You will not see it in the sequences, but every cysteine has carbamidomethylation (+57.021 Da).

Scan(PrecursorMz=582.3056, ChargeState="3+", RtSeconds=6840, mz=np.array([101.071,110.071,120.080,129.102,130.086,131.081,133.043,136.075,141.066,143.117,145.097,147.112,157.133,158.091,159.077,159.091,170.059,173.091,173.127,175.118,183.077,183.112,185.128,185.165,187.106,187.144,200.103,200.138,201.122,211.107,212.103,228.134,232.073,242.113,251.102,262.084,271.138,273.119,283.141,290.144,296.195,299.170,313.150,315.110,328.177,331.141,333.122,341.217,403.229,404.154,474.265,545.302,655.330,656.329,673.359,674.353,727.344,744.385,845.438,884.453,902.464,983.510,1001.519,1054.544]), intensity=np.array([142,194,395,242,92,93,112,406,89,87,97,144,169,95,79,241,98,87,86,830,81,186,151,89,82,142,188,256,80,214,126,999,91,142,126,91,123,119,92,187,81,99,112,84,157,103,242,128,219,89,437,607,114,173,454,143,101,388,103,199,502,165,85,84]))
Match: INIATCAVGTAQAALDR - 99%
Formula: C72H125N23O25S
Theoretical neutral mass: 1743.8938 Da
Precursor error: +0.7 ppm
Intensity explained: 64%
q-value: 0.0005
Observed mass: 1743.895 Da
Order taken from the database: I1-N2, A4-V8, T10-A11
Peak labels:
b2	228.134
y1	175.118
y5	545.302
y9	902.464
y6	673.359
y4	474.265
a2	200.138
int(ATC)	333.122
y3	403.229
b2-NH3	211.107
y9-H2O	884.453
int(AQ)	200.103
y2	290.144
y6-NH3	656.329
int(IA-CO)	157.133
y6-H2O++	328.177
int(IA)	185.128
Q immonium	101.071
b3	341.217
int(AQA)	271.138
y2-NH3	273.119
C(cam) immonium	133.043
int(CAV)	331.141
y8	845.438
b7-NH3	727.344
int(NIA)	299.170
int(AT-CO)	145.097
y1-NH3	158.091
int(GT-CO)	131.081
int(TC)	262.084
int(CA)	232.073
int(GT-H2O)	141.066
int(AT)	173.091
int(ATC-H2O)	315.110
int(GT)	159.077

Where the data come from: Proteins were digested with trypsin. Mass spectrometer Q Exactive, fragmentation HCD.